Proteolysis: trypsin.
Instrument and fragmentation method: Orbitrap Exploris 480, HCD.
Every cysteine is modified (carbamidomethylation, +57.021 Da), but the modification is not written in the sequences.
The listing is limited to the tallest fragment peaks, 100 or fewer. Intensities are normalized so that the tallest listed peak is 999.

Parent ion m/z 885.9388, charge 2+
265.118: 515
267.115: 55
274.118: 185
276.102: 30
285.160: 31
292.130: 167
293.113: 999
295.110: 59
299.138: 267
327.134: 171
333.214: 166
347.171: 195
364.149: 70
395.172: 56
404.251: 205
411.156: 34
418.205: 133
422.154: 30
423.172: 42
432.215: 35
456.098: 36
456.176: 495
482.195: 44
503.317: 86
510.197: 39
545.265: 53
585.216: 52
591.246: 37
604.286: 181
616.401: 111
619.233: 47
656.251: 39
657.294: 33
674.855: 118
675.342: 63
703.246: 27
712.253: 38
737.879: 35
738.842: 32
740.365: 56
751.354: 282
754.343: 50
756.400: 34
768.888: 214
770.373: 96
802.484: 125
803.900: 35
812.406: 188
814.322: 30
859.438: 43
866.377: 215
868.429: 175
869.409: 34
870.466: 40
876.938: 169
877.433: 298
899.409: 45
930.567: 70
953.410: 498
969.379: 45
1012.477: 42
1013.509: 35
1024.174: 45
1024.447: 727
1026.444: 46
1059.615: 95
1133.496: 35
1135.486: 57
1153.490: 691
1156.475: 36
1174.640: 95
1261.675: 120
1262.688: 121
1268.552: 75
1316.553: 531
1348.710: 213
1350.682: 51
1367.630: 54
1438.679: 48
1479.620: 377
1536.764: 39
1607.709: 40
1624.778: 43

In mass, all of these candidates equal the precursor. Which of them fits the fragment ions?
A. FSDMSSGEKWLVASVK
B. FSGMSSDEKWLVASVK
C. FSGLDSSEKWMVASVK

Option: B; peptide: FSGMSSDEKWLVASVK.

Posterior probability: 0.99
Interpreted peaks:
274.118,b3-H2O
276.102,int. SGM
292.130,b3
333.214,y3
395.172,a4
404.251,y4
423.172,b4
503.317,y5
510.197,b5
616.401,y6
674.855,y12^2+
712.253,b7
740.365,y13^2+
754.343,b14-H2O^2+
768.888,y14^2+
802.484,y7
803.900,y15-NH3^2+
812.406,y15^2+
876.938,precursor-H2O^2+
877.433,precursor-NH3^2+
930.567,y8
969.379,b9
1059.615,y9
1174.640,y10
1261.675,y11
1262.688,y11 13C
1268.552,b11
1348.710,y12
1367.630,b12
1438.679,b13
1536.764,y14
1607.709,b15-NH3
1624.778,b15